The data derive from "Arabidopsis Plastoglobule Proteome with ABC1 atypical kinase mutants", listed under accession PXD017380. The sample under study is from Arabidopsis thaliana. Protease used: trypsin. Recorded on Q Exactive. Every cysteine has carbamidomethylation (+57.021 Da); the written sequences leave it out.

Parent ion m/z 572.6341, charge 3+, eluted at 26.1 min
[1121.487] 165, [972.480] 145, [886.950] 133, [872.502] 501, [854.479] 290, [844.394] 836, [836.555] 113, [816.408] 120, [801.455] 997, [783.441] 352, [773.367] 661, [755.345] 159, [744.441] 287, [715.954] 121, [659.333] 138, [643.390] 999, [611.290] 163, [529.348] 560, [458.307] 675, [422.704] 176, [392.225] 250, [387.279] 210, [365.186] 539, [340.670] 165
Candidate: NHIYTSGAAGTNAAVIR (99%)
Modified residues: none | Share of listed intensity explained: 86% | Bonds covered: 8 of 16 | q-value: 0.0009 | Observed mass: 1714.880 Da
Peak annotations: b3 = 365.186; y8-H2O 2+ = 392.225; b8 2+ = 422.704; y4 = 458.307; y5 = 529.348; b5-H2O = 611.290; y6 = 643.390; y7 = 744.441; b7-H2O = 755.345; b7 = 773.367; y8-H2O = 783.441; y8 = 801.455; a8 = 816.408; b8 = 844.394; y9-H2O = 854.479; y9 = 872.502